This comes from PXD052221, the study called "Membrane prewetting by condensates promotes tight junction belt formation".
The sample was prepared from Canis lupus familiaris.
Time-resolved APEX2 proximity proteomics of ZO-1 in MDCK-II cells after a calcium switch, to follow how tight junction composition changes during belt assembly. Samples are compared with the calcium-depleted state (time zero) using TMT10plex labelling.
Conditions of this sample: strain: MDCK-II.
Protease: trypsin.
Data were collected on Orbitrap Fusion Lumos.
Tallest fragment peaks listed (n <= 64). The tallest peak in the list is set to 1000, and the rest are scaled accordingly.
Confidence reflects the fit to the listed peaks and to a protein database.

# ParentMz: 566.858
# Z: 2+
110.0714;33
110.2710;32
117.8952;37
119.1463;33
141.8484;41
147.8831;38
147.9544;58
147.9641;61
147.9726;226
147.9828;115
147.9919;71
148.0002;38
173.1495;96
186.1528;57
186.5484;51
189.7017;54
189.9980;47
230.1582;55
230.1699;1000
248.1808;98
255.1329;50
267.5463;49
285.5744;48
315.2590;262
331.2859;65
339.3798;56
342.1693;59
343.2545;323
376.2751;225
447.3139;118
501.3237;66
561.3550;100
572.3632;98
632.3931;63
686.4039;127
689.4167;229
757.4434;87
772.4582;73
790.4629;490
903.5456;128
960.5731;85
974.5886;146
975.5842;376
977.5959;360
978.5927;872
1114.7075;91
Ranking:
  (+229.16)-ITGANAK(+229.16) - 0.99
Chemical formula: C44[13C]8H91N11[15N]2O14
Share of listed intensity explained: 47%
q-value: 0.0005
Neutral mass: 1131.701 Da
Fragment matches: intact tag at 230.1699 | a1 at 315.2590 | b1 at 343.2545 | y1 at 376.2751 | y2 at 447.3139 | b3 at 501.3237 | y3 at 561.3550 | b4 at 572.3632 | y4 at 632.3931 | b5 at 686.4039 | y5 at 689.4167 | b6 at 757.4434 | y6-18 at 772.4582 | y6 at 790.4629